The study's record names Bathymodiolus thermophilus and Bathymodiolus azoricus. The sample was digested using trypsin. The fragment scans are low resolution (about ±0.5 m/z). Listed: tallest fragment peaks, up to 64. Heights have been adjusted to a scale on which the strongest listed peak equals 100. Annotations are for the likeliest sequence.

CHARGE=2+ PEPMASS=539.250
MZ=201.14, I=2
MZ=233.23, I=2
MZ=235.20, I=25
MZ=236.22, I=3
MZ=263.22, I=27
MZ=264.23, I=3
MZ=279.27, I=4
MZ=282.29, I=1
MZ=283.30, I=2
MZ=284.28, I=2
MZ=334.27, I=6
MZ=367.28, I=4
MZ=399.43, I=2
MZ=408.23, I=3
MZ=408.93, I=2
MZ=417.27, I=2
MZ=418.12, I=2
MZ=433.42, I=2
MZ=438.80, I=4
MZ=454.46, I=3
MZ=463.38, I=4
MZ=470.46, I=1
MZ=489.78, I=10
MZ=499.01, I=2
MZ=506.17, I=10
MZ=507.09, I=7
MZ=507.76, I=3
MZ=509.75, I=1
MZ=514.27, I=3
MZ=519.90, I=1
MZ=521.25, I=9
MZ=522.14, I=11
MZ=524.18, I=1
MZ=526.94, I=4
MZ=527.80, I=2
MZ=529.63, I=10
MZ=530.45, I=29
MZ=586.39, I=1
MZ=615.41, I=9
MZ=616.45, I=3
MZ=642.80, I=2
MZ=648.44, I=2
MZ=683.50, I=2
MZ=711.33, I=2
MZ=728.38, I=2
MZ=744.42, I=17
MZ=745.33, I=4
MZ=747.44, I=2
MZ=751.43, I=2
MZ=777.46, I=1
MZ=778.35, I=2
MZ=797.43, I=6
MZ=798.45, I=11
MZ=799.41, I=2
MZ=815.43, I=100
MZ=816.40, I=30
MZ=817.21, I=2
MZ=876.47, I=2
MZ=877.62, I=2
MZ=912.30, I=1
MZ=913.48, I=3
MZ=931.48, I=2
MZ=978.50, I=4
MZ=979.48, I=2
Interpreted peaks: y3 +YGK = 367.28 | y4 +M[Oxidation] = 514.27 | y5 +T = 615.41 | y6 +E = 744.42 | y7 +A = 815.43 | y7 2+ = 408.23 | y8 +Y = 978.50 | y8 2+ = 489.78 | b2 +VY = 263.22 | b3 +A = 334.27 | b4 +E = 463.38 | b6 +TM[Oxidation] = 711.33 | b8 +YG = 931.48 | y7-H2O = 797.43 | y7-NH3 = 798.45 | b8-H2O = 913.48 | a2 = 235.20 | precursor-H2O 2+ = 530.45 | y5 M+1 = 616.45 | y6 M+1 = 745.33 | y7-NH3 M+1 = 799.41 | y7 M+1 = 816.40 | y8 M+1 = 979.48
Possible sequences:
- VYAETM[Oxidation]YGK 0.99
Mods: oxidation on M6
Calculated monoisotopic mass: 1076.4848 Da
Intensity explained: 71%
Backbone bonds with an ion: 7 of 8
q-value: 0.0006
Order not fixed by the main ion series: Y7-G8